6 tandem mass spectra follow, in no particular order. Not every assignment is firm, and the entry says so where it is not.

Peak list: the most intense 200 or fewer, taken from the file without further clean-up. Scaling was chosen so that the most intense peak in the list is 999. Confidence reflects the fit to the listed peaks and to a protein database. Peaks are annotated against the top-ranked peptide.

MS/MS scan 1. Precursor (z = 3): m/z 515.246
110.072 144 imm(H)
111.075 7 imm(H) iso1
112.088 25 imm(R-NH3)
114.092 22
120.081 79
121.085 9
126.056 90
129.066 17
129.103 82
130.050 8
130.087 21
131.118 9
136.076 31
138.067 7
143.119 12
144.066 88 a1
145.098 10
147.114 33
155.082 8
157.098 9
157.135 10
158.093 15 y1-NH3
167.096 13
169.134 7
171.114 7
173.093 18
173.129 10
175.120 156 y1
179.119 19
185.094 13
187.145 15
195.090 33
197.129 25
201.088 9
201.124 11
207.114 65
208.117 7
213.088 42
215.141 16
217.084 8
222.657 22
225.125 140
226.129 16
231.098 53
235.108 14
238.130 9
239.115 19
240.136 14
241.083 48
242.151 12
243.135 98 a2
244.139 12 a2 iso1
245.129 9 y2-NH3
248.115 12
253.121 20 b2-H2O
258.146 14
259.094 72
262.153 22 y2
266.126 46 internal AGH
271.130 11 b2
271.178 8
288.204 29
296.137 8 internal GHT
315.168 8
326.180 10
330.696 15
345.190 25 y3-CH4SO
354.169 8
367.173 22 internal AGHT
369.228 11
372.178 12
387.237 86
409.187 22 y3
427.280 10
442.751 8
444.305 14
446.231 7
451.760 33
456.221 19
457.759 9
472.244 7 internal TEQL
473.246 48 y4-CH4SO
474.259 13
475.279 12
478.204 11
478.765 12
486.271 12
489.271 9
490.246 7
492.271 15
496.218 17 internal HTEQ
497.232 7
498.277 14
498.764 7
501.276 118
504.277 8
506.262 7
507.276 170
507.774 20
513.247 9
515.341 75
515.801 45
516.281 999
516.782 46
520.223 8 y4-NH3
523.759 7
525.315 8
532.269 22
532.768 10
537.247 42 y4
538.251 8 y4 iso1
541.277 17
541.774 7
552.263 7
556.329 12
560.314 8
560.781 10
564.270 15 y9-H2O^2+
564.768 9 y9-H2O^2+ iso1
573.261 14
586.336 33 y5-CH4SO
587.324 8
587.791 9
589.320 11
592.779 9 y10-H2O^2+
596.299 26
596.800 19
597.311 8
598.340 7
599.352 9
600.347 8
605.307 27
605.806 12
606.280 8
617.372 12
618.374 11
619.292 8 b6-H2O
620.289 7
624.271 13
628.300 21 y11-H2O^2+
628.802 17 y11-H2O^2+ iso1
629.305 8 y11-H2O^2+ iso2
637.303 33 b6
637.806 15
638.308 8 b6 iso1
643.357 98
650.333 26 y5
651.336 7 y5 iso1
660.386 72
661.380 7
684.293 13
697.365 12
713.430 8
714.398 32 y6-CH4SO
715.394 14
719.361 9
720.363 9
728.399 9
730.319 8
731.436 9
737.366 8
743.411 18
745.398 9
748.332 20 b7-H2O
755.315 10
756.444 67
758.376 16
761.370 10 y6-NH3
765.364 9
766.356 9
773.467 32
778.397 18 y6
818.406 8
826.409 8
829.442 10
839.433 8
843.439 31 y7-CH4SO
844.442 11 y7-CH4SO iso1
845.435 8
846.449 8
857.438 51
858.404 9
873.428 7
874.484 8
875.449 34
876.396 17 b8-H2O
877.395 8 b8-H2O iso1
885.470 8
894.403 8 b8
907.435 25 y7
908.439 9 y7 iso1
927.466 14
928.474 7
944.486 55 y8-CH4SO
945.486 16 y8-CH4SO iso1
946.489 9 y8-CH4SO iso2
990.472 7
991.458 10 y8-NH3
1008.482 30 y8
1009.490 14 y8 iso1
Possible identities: {"(+42.01)-EVAGHTEQLQM(+15.99)SR": "probable, 85%"}
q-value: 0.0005 | Protein match: Keratin, type I cytoskeletal 19 (KRT19, P08727) | Residues: 281-293 | Species: Homo sapiens | Measured neutral mass: 1542.716 Da

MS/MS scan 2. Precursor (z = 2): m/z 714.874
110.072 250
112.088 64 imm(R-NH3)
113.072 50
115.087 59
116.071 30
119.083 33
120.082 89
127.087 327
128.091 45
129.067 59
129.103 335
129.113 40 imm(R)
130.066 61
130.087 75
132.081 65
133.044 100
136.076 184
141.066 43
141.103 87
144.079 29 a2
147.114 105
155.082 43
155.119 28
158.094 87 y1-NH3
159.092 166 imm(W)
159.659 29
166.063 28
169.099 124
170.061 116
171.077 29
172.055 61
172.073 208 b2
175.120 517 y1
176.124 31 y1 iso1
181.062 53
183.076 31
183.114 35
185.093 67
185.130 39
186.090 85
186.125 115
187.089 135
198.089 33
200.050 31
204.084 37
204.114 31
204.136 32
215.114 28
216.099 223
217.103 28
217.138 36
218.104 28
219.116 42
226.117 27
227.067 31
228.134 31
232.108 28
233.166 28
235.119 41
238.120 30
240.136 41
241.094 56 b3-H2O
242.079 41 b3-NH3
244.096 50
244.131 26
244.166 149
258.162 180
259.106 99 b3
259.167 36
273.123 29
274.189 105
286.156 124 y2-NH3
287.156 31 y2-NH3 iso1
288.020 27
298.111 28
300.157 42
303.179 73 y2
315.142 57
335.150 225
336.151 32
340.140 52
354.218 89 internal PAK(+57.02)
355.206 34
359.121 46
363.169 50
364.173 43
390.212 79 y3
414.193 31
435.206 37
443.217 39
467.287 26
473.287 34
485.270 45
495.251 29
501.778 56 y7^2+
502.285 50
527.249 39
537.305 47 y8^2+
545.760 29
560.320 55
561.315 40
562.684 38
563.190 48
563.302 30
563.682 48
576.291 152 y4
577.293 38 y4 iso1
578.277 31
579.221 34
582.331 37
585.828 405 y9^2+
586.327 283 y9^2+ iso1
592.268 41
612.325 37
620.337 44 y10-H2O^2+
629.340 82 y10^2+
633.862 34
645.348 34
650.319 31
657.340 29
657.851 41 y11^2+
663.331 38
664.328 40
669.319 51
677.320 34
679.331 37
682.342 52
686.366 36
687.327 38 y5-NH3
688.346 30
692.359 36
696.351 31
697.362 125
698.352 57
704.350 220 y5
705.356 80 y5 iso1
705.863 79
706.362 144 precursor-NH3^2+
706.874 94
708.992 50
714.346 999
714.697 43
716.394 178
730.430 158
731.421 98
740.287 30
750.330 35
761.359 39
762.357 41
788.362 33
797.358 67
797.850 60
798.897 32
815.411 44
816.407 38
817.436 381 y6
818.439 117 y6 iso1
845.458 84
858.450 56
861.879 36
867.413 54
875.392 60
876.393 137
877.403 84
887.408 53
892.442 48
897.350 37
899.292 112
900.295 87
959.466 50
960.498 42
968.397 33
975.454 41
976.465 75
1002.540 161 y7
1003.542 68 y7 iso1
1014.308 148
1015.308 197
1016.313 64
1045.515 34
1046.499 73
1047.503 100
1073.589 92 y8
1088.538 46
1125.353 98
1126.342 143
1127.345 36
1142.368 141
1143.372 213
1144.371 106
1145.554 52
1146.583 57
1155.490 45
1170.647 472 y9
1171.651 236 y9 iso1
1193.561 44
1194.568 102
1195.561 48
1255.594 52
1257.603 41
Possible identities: {"NGSPAK(+57.02)LQWSQR": "probable, 90%"}
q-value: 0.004 | Protein match: Laminin subunit gamma-2 (LAMC2, Q13753) | Residues: 224-235 | Species: Homo sapiens | Measured neutral mass: 1427.733 Da

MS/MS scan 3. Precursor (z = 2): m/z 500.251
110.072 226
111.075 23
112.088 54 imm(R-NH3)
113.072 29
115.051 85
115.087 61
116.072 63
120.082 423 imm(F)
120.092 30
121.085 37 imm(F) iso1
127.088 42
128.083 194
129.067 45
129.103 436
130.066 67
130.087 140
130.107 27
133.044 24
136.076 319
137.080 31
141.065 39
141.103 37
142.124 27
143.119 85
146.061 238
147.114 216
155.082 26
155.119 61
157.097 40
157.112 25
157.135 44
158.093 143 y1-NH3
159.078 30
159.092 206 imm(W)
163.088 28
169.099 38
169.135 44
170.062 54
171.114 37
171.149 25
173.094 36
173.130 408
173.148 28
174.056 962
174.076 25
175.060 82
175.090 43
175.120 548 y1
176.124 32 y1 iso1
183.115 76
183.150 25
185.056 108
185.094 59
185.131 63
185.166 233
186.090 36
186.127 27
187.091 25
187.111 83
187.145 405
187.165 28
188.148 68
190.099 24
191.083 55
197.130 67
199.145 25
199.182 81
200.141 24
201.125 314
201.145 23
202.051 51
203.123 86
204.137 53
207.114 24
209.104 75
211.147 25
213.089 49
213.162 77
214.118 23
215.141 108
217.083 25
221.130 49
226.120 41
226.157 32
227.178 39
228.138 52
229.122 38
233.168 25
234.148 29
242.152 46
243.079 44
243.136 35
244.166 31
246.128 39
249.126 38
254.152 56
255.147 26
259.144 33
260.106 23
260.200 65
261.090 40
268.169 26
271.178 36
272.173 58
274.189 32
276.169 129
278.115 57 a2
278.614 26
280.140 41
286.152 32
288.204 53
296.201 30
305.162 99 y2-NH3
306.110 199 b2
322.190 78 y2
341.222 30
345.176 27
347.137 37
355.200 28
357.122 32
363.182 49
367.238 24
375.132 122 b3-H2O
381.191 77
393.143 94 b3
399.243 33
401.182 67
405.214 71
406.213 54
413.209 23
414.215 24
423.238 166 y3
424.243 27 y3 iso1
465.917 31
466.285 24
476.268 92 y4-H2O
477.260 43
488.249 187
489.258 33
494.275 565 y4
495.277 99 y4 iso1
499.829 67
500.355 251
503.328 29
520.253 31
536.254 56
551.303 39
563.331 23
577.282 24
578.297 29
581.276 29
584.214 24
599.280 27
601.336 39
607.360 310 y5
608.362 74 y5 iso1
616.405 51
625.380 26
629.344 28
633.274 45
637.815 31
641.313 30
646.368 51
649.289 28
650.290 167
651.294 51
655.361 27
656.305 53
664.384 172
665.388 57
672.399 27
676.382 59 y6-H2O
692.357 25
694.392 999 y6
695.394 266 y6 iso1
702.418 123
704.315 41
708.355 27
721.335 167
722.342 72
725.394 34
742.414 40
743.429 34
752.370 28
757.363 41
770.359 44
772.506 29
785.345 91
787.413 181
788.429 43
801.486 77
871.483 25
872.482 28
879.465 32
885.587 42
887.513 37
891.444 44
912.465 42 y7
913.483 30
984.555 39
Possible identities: {"SW(+31.99)SLATFR": "probable, 90%"}
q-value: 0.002 | Protein match: Plectin (PLEC, Q15149) | Residues: 1045-1052 | Species: Homo sapiens | Measured neutral mass: 998.487 Da

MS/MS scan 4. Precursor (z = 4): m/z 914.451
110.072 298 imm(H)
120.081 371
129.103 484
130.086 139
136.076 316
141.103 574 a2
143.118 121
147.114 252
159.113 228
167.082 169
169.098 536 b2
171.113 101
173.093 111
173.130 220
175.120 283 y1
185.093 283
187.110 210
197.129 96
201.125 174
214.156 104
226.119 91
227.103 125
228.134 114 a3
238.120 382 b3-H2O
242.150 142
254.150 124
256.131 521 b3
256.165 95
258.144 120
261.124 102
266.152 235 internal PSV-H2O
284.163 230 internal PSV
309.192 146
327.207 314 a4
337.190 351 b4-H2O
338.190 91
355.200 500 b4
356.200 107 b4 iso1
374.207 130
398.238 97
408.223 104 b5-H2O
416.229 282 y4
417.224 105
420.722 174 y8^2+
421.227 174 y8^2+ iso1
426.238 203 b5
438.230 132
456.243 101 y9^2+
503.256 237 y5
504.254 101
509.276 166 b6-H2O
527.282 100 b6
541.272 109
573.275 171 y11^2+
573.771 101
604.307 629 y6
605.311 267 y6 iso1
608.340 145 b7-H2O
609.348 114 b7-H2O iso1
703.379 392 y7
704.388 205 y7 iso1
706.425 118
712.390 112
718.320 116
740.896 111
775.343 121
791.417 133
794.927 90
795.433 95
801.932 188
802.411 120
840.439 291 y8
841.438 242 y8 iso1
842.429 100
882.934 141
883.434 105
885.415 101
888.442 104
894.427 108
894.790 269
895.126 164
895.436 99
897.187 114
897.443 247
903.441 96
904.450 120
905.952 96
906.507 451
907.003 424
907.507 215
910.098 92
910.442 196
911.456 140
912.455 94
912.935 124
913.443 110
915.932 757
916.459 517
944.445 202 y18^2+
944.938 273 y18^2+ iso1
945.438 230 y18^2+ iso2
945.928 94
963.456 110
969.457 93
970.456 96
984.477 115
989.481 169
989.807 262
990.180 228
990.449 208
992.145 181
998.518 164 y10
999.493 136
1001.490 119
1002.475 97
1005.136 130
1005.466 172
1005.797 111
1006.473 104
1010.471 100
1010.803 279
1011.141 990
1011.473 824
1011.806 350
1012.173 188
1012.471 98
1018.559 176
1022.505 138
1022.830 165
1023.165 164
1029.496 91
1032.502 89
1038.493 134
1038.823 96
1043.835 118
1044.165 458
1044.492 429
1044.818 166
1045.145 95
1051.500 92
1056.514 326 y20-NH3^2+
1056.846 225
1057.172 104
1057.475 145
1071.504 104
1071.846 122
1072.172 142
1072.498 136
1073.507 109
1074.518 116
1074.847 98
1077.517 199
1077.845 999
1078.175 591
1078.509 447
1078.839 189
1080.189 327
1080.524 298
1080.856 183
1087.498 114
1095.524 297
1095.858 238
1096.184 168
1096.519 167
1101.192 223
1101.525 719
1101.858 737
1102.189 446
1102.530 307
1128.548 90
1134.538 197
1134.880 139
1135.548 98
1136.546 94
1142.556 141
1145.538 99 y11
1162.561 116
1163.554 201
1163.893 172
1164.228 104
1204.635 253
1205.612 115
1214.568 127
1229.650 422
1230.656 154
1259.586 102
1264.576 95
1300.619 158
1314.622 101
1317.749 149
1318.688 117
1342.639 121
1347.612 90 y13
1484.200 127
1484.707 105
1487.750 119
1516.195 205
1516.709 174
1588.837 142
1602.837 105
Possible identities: {"APSVATVGS(+27.99)IC(+57.02)DLNLKIPEINSSDM(+15.99)SAHVTSPSGR": "unlikely, 20%", "APSVATVGSIC(+57.02)DLNLK(+27.99)IPEINSSDM(+15.99)SAHVTSPSGR": "unlikely, 10%"}
Too few site-determining ions to place the modification firmly.
Measured neutral mass: 3653.775 Da

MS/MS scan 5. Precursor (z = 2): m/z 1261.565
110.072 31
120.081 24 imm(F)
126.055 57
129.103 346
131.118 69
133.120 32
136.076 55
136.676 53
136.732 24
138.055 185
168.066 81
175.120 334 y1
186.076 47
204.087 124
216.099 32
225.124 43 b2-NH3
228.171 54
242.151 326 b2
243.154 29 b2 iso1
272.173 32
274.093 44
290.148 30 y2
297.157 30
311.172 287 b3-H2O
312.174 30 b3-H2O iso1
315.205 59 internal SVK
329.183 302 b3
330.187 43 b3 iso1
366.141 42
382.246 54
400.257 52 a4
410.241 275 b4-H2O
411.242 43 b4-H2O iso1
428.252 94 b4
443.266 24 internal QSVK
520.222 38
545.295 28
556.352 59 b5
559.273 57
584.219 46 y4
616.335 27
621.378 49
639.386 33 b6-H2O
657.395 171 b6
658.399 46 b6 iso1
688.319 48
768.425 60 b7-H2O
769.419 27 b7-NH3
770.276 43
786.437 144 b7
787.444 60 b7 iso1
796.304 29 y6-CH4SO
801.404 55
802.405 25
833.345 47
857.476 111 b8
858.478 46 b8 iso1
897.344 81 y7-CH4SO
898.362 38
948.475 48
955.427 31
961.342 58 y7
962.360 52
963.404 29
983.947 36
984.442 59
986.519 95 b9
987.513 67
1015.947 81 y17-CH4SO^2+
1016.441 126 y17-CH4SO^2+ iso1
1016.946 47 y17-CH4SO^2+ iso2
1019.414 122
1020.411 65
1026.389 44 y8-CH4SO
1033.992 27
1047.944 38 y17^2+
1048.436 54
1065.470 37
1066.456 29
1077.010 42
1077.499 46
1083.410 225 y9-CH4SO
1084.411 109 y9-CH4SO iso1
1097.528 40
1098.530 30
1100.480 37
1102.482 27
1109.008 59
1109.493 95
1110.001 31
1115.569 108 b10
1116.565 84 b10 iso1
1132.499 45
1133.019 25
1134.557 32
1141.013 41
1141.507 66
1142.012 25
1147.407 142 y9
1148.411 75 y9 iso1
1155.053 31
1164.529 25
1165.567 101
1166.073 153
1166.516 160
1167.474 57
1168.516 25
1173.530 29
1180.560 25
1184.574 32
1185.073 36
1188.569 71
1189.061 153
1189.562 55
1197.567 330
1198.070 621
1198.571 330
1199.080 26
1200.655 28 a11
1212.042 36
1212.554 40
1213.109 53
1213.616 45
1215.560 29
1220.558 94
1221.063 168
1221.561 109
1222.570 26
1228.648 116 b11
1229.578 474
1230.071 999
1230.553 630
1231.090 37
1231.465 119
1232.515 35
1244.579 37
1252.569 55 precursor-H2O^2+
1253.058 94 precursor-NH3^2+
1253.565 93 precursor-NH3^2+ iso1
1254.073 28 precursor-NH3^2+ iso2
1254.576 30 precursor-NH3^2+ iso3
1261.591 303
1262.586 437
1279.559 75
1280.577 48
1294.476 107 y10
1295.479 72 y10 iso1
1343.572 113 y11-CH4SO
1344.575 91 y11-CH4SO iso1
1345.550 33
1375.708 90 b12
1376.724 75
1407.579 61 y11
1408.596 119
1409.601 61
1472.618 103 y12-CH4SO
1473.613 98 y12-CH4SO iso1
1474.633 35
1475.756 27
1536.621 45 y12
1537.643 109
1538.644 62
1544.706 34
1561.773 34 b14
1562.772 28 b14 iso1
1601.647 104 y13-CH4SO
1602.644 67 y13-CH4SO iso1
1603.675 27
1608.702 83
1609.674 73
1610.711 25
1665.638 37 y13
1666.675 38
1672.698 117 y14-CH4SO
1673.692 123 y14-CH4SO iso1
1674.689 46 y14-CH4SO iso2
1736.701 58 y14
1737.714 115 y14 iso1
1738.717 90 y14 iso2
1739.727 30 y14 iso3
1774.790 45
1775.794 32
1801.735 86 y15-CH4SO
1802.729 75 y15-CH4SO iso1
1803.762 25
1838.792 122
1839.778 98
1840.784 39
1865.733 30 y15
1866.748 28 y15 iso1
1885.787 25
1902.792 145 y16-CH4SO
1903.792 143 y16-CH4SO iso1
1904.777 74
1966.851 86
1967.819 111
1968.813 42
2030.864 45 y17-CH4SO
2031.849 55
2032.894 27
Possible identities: {"IQSVKTEAEELFGETM(+15.99)EMM(+31.99)DR": "possible, 45%", "IQSVKTEAEELFGETM(+15.99)EM(+31.99)MDR": "possible, 40%"}
Too few site-determining ions to place the modification firmly.
Protein match: Laminin subunit beta-3 (LAMB3, Q13751) | Residues: 1105-1125 | Species: Homo sapiens | Measured neutral mass: 2521.115 Da

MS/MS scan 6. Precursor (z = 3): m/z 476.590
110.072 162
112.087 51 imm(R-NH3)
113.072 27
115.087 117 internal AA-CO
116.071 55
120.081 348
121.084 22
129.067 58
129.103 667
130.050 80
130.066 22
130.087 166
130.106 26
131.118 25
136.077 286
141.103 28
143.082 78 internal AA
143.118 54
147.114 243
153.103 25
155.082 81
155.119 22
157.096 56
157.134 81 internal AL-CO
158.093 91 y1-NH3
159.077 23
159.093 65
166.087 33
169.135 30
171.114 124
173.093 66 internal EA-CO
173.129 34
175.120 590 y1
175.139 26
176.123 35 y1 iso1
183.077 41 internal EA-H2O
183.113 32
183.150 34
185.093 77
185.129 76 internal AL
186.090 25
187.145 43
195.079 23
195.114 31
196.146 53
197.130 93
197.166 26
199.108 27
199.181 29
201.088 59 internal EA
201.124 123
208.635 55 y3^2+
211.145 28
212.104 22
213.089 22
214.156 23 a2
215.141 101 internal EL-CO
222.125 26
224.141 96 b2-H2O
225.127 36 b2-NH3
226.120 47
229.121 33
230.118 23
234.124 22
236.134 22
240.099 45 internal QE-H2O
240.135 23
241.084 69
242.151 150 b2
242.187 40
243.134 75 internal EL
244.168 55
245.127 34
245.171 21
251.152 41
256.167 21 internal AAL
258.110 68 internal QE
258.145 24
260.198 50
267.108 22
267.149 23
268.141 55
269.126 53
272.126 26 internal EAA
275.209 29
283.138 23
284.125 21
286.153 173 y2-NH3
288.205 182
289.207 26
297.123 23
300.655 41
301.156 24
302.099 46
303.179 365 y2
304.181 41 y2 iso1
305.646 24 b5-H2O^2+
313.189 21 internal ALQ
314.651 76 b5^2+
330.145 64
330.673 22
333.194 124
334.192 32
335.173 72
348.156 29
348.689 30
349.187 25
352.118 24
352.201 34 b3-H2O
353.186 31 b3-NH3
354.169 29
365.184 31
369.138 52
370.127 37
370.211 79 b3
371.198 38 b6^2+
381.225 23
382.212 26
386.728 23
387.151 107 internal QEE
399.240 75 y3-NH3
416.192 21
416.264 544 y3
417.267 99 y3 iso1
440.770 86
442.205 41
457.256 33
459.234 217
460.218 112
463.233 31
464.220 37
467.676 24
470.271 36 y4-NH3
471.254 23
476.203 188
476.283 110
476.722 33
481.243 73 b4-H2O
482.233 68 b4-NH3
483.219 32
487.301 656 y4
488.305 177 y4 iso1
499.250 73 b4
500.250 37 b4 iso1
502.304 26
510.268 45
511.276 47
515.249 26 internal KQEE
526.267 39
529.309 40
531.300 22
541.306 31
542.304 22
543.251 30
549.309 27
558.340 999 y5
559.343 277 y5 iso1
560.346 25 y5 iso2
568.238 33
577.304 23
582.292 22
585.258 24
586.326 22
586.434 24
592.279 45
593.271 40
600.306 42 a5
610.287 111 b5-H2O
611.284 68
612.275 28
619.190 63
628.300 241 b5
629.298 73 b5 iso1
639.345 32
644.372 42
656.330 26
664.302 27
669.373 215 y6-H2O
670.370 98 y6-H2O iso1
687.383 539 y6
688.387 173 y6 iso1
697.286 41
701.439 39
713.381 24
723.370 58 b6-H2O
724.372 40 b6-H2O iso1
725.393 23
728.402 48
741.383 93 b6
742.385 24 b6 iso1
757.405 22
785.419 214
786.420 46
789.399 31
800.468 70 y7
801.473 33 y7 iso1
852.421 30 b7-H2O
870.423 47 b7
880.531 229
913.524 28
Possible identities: {"(+42.01)-AKQEELEAALQR": "probable, 90%"}
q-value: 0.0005 | Protein match: Keratin, type II cytoskeletal 7 (KRT7, P08729) | Residues: 352-363 | Species: Homo sapiens | Measured neutral mass: 1426.748 Da

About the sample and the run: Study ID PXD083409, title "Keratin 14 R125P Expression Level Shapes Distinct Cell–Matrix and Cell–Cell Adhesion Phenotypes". Derived from Homo sapiens. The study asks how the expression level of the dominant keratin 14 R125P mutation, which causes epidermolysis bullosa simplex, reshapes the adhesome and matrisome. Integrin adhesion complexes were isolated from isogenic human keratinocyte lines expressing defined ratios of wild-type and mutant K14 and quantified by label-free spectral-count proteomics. Proteins were subjected to digestion with trypsin. What were the spectra measured on? Q Exactive HF.